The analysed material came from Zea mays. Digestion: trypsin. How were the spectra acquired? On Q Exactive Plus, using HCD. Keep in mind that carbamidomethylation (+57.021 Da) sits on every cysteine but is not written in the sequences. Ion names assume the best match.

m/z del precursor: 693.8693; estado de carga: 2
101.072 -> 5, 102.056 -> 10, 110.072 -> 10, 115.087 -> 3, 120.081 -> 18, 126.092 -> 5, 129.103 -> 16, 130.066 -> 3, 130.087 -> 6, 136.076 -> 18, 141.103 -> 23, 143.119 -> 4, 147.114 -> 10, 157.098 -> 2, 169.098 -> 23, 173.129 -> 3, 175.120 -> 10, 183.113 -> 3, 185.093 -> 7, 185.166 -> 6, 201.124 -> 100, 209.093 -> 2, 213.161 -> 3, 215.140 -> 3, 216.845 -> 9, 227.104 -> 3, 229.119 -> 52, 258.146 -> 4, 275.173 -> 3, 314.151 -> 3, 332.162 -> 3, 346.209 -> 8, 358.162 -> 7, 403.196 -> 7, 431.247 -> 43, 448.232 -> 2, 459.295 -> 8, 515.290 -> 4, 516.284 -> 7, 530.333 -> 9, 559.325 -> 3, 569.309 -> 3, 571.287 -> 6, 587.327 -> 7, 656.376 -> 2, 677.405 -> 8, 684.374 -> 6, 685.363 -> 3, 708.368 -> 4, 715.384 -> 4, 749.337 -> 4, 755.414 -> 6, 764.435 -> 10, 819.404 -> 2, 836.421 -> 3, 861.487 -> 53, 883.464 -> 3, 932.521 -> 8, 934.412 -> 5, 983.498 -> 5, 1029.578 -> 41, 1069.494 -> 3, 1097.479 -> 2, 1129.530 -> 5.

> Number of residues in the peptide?
13 residues in total.

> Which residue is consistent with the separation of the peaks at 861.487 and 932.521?
Observed difference: 71.034. Matching residue: alanine (A). Residue mass: 71.037.

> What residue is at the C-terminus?
Lysine, written K.

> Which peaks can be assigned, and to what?
| m/z | ion |
|---|---|
| 147.11 | y1 |
| 275.17 | y2 |
| 346.21 | y3 |
| 459.30 | y4 |
| 530.33 | y5 |
| 677.41 | y6 |
| 764.44 | y7 |
| 861.49 | y8 |
| 431.25 | y8(2+) |
| 932.52 | y9 |
| 1029.58 | y10 |
| 515.29 | y10(2+) |
| 229.12 | b2 |
| 358.16 | b3 |
| 129.10 | y1-H2O |
| 130.09 | y1-NH3 |
| 258.15 | y2-NH3 |
| 201.12 | a2 |
| 685.36 | precursor-NH3(2+) |
| 141.10 | internal PA-CO |
| 157.10 | internal PS-CO |
| 169.10 | internal PA |
| 185.09 | internal PS |
| 209.09 | internal EP-H2O |
| 227.10 | internal EP |
| 314.15 | internal PSF-H2O |
| 332.16 | internal PSF |
| 403.20 | internal APSF |
| 516.28 | internal PSFAL |
| 571.29 | internal PAPSFA |
| 587.33 | internal PSFALA |
| 101.07 | immonium Q |
| 102.06 | immonium E |
| 120.08 | immonium F |

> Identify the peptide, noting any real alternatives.
* DLEPAPSFALAQK - confident

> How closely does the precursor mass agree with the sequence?
The calculated value is m/z 693.8668, and the resulting error is +3.6 ppm.